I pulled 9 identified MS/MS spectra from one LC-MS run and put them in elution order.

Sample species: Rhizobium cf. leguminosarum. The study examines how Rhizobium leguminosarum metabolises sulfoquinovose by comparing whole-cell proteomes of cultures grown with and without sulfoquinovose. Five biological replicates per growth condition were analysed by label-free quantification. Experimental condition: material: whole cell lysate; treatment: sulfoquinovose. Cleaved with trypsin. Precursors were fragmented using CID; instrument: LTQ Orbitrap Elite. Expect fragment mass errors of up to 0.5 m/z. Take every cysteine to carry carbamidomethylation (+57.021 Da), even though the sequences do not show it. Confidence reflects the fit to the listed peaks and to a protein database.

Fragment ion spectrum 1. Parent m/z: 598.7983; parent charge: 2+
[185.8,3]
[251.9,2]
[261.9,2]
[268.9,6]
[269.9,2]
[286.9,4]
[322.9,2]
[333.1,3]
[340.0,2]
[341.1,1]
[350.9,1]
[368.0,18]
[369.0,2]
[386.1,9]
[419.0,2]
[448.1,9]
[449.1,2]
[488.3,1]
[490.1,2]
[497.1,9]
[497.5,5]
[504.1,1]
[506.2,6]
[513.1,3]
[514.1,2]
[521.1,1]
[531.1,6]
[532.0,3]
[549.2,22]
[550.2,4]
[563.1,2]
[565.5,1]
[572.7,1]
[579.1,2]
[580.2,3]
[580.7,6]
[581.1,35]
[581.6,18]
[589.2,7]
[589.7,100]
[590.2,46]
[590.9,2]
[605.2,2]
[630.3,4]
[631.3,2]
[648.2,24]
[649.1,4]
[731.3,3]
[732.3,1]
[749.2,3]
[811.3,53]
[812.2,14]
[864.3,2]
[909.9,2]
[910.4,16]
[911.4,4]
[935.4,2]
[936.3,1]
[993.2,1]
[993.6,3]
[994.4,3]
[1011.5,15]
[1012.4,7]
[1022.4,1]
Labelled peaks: 333.1 -> y3 +ASR | 448.1 -> y4 +D | 811.3 -> y7 +YVT | 910.4 -> y8 +V | 1011.5 -> y9 +T | 506.2 -> y9^2 | 185.8 -> b2 +GQ | 286.9 -> b3 +T | 386.1 -> b4 +V | 749.2 -> b7 +YVT | 864.3 -> b8 +D | 935.4 -> b9 +A | 497.1 -> y9-18^2 | 268.9 -> b3-18 | 368.0 -> b4-18 | 731.3 -> b7-18 | 549.2 -> y5 or b5 | 648.2 -> y6 or b6 | 589.7 -> parent-18^2 | 449.1 -> y4+i | 812.2 -> y7+i | 911.4 -> y8+i | 1012.4 -> y9+i
Candidate: GQTVYVTDASR
How sure: 99%
Formula: C50H81N15O19 | Backbone bonds with an ion: 6 of 10

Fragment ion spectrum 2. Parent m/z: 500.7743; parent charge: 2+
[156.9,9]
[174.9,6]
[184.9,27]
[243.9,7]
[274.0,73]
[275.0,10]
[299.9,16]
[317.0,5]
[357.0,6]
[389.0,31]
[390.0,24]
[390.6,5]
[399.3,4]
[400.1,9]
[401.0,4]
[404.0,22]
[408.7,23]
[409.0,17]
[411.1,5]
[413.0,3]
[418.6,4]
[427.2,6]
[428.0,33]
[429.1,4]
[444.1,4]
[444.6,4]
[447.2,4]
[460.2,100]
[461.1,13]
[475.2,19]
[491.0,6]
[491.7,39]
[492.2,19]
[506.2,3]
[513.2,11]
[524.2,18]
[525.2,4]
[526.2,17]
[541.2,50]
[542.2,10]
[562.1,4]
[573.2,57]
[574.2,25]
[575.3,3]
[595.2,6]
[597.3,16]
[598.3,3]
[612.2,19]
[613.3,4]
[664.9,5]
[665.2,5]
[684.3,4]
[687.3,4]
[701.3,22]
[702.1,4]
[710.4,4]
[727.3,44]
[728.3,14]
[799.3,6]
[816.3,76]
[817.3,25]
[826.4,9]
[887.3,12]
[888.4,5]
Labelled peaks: 174.9 -> y1 +R | 274.0 -> y2 +V | 389.0 -> y3 +D | 460.2 -> y4 +A | 573.2 -> y5 +I | 701.3 -> y6 +Q | 816.3 -> y7 +D | 408.7 -> y7^2 | 887.3 -> y8 +A | 444.1 -> y8^2 | 184.9 -> b2 +LA | 299.9 -> b3 +D | 428.0 -> b4 +Q | 541.2 -> b5 +I | 612.2 -> b6 +A | 727.3 -> b7 +D | 826.4 -> b8 +V | 684.3 -> y6-17 | 799.3 -> y7-17 | 411.1 -> b4-17 | 524.2 -> b5-17 | 595.2 -> b6-17 | 513.2 -> a5 | 156.9 -> y1-18 or a2 | 491.7 -> parent-18^2 | 429.1 -> b4+i | 461.1 -> y4+i | 525.2 -> b5-17+i | 542.2 -> b5+i | 574.2 -> y5+i | 613.3 -> b6+i | 702.1 -> y6+i | 728.3 -> b7+i | 817.3 -> y7+i | 888.4 -> y8+i
Candidate: LADQIADVR
How sure: 99%
Formula: C42H73N13O15 | Backbone bonds with an ion: 8 of 8

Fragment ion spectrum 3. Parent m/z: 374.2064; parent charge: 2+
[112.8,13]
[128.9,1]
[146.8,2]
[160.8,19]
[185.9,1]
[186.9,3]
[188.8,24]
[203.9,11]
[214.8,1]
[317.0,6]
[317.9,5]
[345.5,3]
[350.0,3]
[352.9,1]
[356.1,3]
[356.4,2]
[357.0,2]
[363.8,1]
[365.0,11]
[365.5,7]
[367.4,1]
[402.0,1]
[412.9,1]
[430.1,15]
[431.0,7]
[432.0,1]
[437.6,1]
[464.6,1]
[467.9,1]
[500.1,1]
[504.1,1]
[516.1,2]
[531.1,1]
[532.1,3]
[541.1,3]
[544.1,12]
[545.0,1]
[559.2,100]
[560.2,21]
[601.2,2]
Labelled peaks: 203.9 -> y2 +GK | 317.0 -> y3 +L | 430.1 -> y4 +L | 559.2 -> y5 +E | 345.5 -> y6^2 +M | 188.8 -> b2 +GM | 317.9 -> b3 +E | 431.0 -> b4 +L | 544.1 -> b5 +L | 601.2 -> b6 +G | 186.9 -> y2-17 | 541.1 -> y5-18 | 160.8 -> a2 | 365.0 -> parent-18^2 | 432.0 -> b4+i | 545.0 -> b5+i | 560.2 -> y5+i
Candidate: GMELLGK
How sure: 99%
Formula: C32H58N8O10S | Backbone bonds with an ion: 6 of 6

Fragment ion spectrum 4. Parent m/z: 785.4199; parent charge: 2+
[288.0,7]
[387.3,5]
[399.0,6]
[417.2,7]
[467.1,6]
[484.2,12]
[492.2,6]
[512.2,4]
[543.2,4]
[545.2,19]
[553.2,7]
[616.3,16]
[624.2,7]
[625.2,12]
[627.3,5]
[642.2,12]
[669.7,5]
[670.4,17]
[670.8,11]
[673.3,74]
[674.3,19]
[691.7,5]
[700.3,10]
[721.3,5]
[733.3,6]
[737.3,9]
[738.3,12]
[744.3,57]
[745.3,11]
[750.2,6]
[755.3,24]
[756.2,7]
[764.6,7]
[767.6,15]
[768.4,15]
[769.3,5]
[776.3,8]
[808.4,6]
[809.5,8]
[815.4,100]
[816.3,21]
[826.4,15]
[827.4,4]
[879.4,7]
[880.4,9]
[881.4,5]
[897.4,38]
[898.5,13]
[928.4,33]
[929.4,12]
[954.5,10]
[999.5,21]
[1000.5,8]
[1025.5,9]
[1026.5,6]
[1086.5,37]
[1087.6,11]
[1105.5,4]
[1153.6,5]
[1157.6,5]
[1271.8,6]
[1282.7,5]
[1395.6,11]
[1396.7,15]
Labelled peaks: 288.0 -> y2 +IR | 417.2 -> y3 +E | 545.2 -> y4 +Q | 616.3 -> y5 +A | 673.3 -> y6 +G | 744.3 -> y7 +A | 815.4 -> y8 +A | 928.4 -> y9 +I | 999.5 -> y10 +A | 1086.5 -> y11 +S | 1157.6 -> y12 +A | 700.3 -> y14^2 +QN | 484.2 -> b5 | 642.2 -> b7 +SA | 755.3 -> b8 +I | 826.4 -> b9 +A | 897.4 -> b10 +A | 954.5 -> b11 +G | 1025.5 -> b12 +A | 1153.6 -> b13 +Q | 1282.7 -> b14 +E | 1395.6 -> b15 +I | 627.3 -> y13-18^2 | 467.1 -> b5-17 | 553.2 -> b6-18 | 624.2 -> b7-18 | 625.2 -> b7-17 | 737.3 -> b8-18 | 738.3 -> b8-17 | 808.4 -> b9-18 | 879.4 -> b10-18 | 880.4 -> b10-17 | 543.2 -> a6 | 776.3 -> parent-18^2 | 674.3 -> y6+i | 745.3 -> y7+i | 756.2 -> b8+i | 816.3 -> y8+i | 827.4 -> b9+i | 881.4 -> b10-17+i | 898.5 -> b10+i | 929.4 -> y9+i | 1000.5 -> y10+i | 1026.5 -> b12+i | 1087.6 -> y11+i
Candidate: VAQNASAIAAGAQEIR
How sure: 99%
Formula: C65H112N22O23 | Backbone bonds with an ion: 13 of 15

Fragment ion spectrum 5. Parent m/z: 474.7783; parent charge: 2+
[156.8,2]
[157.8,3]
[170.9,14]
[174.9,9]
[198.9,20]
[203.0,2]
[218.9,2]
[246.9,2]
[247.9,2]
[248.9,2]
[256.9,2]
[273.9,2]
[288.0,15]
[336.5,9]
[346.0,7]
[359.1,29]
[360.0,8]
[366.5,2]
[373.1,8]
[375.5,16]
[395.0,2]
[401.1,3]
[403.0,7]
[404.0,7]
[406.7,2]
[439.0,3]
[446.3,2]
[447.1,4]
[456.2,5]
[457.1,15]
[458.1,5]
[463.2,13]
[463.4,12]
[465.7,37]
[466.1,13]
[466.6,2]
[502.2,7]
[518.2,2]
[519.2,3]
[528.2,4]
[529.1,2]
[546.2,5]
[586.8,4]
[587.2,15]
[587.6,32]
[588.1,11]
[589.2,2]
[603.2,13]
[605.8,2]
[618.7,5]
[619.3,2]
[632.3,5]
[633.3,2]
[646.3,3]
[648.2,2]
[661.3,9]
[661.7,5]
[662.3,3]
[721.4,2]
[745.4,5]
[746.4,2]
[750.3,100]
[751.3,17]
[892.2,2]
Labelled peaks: 174.9 -> y1 +R | 288.0 -> y2 +I | 403.0 -> y3 +D | 502.2 -> y4 +V | 603.2 -> y5 +T | 750.3 -> y6 +F | 375.5 -> y6^2 | 198.9 -> b2 +VV | 346.0 -> b3 +F | 447.1 -> b4 +T | 546.2 -> b5 +V | 661.3 -> b6 +D | 157.8 -> y1-17 | 528.2 -> b5-18 | 170.9 -> a2 | 465.7 -> parent-18^2 | 751.3 -> y6+i
Candidate: VVFTVDIR
How sure: 99%
Formula: C44H73N11O12 | Backbone bonds with an ion: 6 of 7

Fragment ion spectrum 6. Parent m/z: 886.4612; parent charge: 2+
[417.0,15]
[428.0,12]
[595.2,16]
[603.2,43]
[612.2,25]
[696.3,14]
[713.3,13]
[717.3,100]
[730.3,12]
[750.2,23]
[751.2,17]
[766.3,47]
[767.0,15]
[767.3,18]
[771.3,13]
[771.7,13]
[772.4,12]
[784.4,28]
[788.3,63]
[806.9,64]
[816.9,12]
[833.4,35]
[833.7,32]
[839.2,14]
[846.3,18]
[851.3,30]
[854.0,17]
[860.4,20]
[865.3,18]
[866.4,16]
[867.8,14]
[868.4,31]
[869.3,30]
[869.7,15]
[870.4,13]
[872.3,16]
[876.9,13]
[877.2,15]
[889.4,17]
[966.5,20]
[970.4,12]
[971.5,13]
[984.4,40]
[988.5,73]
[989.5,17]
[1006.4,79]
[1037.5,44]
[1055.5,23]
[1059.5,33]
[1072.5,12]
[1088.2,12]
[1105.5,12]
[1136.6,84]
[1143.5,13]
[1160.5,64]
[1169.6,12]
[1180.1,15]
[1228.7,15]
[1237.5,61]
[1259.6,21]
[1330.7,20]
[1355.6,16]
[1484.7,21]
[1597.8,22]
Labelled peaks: 603.2 -> y5 | 717.3 -> y6 +N | 788.3 -> y7 +A | 889.4 -> y8 +T | 988.5 -> y9 +V | 1059.5 -> y10 +A | 1160.5 -> y11 +T | 1259.6 -> y12 +V | 1330.7 -> y13 +A | 612.2 -> b6 | 713.3 -> b7 +T | 784.4 -> b8 +A | 984.4 -> b10 +VT | 1055.5 -> b11 +A | 1169.6 -> b12 +N | 1355.6 -> b14 +GE | 1484.7 -> b15 +E | 1597.8 -> b16 +I | 771.3 -> y7-17 | 872.3 -> y8-17 | 1143.5 -> y11-17 | 595.2 -> b6-17 | 696.3 -> b7-17 | 766.3 -> b8-18 | 966.5 -> b10-18 | 1037.5 -> b11-18 | 877.2 -> parent-18^2 | 989.5 -> y9+i
Candidate: DNVLAVTAVTANGEEIR
How sure: 99%
Formula: C74H126N22O28 | Backbone bonds with an ion: 12 of 16

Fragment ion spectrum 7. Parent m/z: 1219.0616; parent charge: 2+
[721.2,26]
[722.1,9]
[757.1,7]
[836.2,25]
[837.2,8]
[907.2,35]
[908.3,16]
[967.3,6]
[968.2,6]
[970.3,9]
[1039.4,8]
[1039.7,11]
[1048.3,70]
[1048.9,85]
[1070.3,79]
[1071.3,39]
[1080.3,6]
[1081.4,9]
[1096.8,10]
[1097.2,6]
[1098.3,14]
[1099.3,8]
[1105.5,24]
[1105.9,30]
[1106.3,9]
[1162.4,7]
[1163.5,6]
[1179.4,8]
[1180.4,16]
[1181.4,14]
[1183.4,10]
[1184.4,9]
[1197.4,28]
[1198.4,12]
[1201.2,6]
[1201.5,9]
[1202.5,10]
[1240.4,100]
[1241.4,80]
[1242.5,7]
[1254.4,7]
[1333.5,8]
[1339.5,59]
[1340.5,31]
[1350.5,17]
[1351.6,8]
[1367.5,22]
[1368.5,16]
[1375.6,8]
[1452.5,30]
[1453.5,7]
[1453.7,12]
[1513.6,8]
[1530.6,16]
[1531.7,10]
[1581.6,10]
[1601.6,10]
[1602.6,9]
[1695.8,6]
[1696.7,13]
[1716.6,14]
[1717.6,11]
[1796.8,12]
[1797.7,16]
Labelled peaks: 721.2 -> y7 | 836.2 -> y8 +D | 907.2 -> y9 +A | 1070.3 -> y10 +Y | 1183.4 -> y11 +L | 1240.4 -> y12 +G | 1339.5 -> y13 +V | 1452.5 -> y14 +I | 1581.6 -> y15 +E | 1695.8 -> y16 +N | 1796.8 -> y17 +T | 1048.9 -> y20^2 +PSD | 1105.9 -> y21^2 +N | 1162.4 -> y22^2 +I | 1098.3 -> b10 | 1197.4 -> b11 +V | 1254.4 -> b12 +G | 1367.5 -> b13 +L | 1530.6 -> b14 +Y | 1601.6 -> b15 +A | 1716.6 -> b16 +D | 1039.4 -> y20-18^2 | 967.3 -> b9-18 | 1080.3 -> b10-18 | 1081.4 -> b10-17 | 1179.4 -> b11-18 | 1180.4 -> b11-17 | 1350.5 -> b13-17 | 1513.6 -> b14-17 | 722.1 -> y7+i | 837.2 -> y8+i | 908.3 -> y9+i | 1071.3 -> y10+i | 1099.3 -> b10+i | 1181.4 -> b11-17+i | 1184.4 -> y11+i | 1198.4 -> b11+i | 1241.4 -> y12+i | 1340.5 -> y13+i | 1351.6 -> b13-17+i | 1368.5 -> b13+i | 1453.5 -> y14+i | 1531.7 -> b14+i | 1602.6 -> b15+i | 1717.6 -> b16+i | 1797.7 -> y17+i
Candidate: NINPSDTNEIVGLYADGSADDTR
How sure: 99%
Formula: C100H157N29O42 | Backbone bonds with an ion: 14 of 22

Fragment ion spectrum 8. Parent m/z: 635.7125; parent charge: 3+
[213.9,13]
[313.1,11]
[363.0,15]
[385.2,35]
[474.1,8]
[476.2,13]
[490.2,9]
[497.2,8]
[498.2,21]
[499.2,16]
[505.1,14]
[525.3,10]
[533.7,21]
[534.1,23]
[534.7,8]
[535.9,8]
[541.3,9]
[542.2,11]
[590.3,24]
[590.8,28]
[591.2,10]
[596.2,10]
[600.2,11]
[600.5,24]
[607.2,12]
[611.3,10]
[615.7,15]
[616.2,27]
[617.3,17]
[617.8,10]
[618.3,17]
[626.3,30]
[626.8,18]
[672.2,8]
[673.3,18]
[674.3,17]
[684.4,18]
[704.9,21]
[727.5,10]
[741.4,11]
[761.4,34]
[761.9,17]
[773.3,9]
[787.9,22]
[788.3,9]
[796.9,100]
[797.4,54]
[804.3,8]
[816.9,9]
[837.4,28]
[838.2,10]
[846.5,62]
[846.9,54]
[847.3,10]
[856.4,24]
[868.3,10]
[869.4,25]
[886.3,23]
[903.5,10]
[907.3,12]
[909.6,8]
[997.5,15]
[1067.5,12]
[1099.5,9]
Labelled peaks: 474.1 -> y4 | 684.4 -> y6 +PL | 741.4 -> y7 +G | 856.4 -> y8 +D | 626.8 -> y12^2 | 704.9 -> y13^2 +R | 761.4 -> y14^2 +I | 796.9 -> y15^2 +A | 846.5 -> y16^2 +V | 903.5 -> y17^2 +N | 213.9 -> b2 +VN | 313.1 -> b3 +V | 497.2 -> b5 +AI | 476.2 -> b9^2 | 525.3 -> b10^2 +V | 611.3 -> b12^2 +DG
Candidate: VNVAIRPISVDGPLVSIR
How sure: 99%
Formula: C85H149N25O24 | Backbone bonds with an ion: 11 of 17

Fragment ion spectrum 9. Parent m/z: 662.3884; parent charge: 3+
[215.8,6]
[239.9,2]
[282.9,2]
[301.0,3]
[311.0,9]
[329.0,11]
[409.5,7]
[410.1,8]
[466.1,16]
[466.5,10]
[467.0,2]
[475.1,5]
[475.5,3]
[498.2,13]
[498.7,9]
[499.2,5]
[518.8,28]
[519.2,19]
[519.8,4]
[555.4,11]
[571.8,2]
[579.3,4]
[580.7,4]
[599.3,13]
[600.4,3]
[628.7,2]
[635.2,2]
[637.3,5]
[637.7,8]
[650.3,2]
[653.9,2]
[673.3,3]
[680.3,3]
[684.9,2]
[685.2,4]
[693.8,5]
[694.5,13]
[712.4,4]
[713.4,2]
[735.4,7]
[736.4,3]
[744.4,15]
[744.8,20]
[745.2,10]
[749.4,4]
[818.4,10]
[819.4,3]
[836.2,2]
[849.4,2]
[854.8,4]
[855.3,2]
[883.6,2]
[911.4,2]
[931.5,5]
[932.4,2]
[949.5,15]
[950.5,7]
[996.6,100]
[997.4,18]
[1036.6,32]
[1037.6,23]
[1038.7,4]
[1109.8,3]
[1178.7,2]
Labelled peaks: 498.2 -> y4 | 599.3 -> y5 +T | 712.4 -> y6 +I | 1036.6 -> y10 | 518.8 -> y10^2 | 579.3 -> b6 | 650.3 -> b7 +A | 749.4 -> b8 +V | 836.2 -> b9 +S | 949.5 -> b10 +I | 475.1 -> b10^2 | 580.7 -> b13^2 +PGG | 637.3 -> b14^2 +L | 693.8 -> b15^2 +I | 818.4 -> b9-18 | 466.1 -> b10-18^2 | 744.4 -> b16^2 or y15-18^2 | 600.4 -> y5+i | 713.4 -> y6+i | 819.4 -> b9-18+i | 950.5 -> b10+i | 1037.6 -> y10+i
Candidate: HADVGVAVSIPGGLITPIIR
How sure: 99%
Formula: C90H153N25O25 | Backbone bonds with an ion: 9 of 19